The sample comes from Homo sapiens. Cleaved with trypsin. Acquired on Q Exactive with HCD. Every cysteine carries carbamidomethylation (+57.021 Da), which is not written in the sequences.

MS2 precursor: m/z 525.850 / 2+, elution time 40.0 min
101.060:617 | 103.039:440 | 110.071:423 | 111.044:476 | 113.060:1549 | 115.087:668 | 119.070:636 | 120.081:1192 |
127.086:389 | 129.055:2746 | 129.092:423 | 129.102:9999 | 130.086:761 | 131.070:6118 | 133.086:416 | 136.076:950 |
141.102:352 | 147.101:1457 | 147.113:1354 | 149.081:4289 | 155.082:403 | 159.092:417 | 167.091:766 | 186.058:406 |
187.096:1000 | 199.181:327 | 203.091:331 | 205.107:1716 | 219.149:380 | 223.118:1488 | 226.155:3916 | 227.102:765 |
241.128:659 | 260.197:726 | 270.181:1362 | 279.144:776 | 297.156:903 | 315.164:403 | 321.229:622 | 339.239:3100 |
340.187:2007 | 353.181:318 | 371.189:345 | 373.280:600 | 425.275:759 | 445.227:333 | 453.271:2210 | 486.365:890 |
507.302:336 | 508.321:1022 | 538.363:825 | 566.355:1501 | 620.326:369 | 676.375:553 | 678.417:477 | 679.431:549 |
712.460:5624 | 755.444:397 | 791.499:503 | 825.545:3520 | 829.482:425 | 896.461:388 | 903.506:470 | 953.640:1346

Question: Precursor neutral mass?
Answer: That works out to 1049.685 Da: (m/z − 1.00728) × 2.

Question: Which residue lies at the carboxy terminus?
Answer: The residue is lysine (K).

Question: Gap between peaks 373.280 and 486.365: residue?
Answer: With a residue mass of 113.084, leucine or isoleucine (L/I) matches the gap of 113.085.

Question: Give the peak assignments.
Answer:
129.10: y1-H2O+
130.09: y1-NH3+
147.11: y1+
226.16: b2+
260.20: y2+
321.23: b3-H2O+
339.24: b3+
340.19: LPE internal
373.28: y3+
453.27: LPEL internal
486.37: y4+
566.36: PELLL internal
678.42: b6+
712.46: y6+
791.50: b7+
825.55: y7+
953.64: y8+

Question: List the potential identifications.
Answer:
1) PKLPELLLK [high]